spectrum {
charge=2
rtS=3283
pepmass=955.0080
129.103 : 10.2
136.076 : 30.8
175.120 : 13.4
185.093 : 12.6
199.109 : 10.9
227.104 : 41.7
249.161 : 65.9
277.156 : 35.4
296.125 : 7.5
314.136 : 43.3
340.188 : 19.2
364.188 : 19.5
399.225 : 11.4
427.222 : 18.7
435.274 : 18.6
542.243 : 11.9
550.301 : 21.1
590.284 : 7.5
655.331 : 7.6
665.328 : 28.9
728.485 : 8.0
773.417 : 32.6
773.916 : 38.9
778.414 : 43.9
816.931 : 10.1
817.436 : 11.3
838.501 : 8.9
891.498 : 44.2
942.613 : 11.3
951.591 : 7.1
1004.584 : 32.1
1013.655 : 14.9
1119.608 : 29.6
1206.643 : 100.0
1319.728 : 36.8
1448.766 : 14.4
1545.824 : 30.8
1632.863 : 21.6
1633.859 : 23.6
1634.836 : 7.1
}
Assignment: YISPEISDLLIDDFLR (0.99)
PTMs: none
Theoretical neutral mass: 1907.9880 Da
Precursor mass error: +7.0 ppm
Bonds covered: 13 of 15
Assignments:
175.120	y1
435.274	y3
550.301	y4
665.328	y5
778.414	y6
891.498	y7
1004.584	y8
1119.608	y9
1206.643	y10
1319.728	y11
1448.766	y12
1545.824	y13
773.417	y13(2+)
1632.863	y14
816.931	y14(2+)
277.156	b2
364.188	b3
590.284	b5
249.161	a2
185.093	SP internal
199.109	PE-CO internal
227.104	PE internal
296.125	SPE-H2O internal
314.136	SPE internal
340.188	PEI internal
427.222	ISPE internal
655.331	PEISDL internal
136.076	Y immonium
773.916	y13(2+) iso1
817.436	y14(2+) iso1
1633.859	y14 iso1
Likely interfering peptide: MQRPLVIIAEDVDGEALATLVVNKLR/3 at m/z 955.22, with y6 728.485, b7 838.501, y8 942.613, b8 951.591, y9 1013.655

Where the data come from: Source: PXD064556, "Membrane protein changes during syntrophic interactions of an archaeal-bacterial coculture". Species in the dataset: Nitratidesulfovibrio vulgaris str. Hildenborough and Methanococcus maripaludis S2. The sample: material: whole cells; medium: CCMA medium, anaerobic, 37 °C; time: stationary phase. The protease used was trypsin. Acquisition: HCD on Orbitrap Exploris 480.